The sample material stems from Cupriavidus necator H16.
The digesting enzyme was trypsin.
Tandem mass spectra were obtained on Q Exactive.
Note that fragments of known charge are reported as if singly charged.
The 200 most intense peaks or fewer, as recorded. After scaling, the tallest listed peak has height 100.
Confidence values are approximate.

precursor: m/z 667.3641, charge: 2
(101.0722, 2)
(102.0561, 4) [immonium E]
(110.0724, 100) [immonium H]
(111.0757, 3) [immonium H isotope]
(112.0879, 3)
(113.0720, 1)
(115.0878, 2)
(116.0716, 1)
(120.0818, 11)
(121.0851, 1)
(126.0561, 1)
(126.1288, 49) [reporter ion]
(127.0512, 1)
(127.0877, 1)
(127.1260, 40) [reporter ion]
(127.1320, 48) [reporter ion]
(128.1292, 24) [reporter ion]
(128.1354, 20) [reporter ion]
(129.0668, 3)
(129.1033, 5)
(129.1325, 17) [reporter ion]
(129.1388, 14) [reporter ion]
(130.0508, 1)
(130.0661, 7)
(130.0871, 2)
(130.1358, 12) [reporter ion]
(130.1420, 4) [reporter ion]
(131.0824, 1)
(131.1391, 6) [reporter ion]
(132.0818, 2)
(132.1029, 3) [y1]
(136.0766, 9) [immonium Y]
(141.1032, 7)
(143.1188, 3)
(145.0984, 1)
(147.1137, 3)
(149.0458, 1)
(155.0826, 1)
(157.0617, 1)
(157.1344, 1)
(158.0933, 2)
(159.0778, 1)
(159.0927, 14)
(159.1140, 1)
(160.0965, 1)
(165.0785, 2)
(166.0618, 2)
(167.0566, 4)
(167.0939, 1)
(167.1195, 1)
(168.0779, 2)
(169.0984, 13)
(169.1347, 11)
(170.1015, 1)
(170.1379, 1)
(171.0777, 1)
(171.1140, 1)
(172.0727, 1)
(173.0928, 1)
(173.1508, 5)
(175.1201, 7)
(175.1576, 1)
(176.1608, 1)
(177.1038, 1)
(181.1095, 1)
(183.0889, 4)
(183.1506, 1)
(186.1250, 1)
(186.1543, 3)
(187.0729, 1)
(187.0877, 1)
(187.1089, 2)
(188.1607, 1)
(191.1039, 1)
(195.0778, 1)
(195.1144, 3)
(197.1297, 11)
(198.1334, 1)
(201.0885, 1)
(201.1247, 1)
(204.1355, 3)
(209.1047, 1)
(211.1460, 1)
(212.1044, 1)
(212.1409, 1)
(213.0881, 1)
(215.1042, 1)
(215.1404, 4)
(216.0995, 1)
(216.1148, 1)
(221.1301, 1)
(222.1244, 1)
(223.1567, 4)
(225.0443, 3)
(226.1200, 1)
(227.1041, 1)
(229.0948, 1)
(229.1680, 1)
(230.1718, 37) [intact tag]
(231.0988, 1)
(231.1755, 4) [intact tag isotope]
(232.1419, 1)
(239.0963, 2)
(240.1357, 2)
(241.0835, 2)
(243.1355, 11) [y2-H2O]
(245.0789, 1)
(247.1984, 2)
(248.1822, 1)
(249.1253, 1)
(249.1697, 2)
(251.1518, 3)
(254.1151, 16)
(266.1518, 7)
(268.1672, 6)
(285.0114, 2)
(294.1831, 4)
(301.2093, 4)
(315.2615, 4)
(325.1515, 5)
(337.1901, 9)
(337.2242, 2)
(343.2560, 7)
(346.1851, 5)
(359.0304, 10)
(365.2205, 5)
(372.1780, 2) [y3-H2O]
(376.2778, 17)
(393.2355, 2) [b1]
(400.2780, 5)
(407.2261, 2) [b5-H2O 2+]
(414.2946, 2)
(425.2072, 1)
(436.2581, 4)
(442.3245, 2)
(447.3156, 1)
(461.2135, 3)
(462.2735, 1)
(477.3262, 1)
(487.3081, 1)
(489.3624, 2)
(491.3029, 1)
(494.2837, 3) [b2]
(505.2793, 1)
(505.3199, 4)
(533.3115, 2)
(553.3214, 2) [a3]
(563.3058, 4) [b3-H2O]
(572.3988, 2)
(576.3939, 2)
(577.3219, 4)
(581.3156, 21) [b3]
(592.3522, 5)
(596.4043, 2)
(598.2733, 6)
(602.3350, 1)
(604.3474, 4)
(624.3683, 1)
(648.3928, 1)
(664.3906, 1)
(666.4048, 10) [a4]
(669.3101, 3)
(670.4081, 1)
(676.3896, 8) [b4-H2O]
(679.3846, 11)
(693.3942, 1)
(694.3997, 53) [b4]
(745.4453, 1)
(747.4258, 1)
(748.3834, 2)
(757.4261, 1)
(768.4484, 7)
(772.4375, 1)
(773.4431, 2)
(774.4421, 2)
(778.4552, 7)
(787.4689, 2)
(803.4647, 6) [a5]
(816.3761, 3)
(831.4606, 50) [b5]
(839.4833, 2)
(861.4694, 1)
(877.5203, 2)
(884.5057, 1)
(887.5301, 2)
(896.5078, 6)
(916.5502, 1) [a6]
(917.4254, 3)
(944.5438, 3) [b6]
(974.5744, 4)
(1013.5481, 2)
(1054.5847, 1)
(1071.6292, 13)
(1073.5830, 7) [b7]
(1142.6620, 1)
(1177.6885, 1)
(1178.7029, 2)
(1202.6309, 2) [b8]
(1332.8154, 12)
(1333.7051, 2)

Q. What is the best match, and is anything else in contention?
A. (tmt)-YTSIHIEEL
Assignment confidence: 99%
Alternatives: none

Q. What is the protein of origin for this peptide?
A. DNA-directed RNA polymerase subunit beta (rpoB, Q0K606), residues 834 to 842.

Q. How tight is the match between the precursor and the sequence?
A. Using the theoretical m/z of 667.3637, one obtains an error of +0.6 ppm.

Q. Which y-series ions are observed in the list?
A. y1.